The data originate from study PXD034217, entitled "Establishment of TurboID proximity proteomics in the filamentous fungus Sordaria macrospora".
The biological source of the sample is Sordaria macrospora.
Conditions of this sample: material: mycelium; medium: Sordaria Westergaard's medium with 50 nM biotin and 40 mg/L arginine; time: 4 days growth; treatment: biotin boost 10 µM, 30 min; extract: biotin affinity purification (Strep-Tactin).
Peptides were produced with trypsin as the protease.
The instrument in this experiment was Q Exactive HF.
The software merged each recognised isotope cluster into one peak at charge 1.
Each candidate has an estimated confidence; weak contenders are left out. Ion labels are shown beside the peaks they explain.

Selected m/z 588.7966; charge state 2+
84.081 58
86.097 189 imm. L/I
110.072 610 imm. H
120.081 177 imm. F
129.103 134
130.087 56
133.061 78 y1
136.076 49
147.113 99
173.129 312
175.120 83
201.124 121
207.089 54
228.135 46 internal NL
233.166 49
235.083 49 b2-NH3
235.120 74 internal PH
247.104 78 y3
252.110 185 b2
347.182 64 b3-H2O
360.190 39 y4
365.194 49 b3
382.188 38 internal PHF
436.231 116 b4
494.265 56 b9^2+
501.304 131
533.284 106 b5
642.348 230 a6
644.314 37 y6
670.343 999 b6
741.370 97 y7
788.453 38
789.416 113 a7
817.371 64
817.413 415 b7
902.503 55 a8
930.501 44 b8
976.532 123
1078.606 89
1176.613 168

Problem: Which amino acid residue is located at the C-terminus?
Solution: Asparagine (N)

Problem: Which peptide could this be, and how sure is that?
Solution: HNLAPHFIGGN - 0.99

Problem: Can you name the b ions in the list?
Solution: b2, b3, b4, b5, b6, b7, b8 and b9.

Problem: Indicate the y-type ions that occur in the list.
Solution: y1, y3, y4, y6 and y7.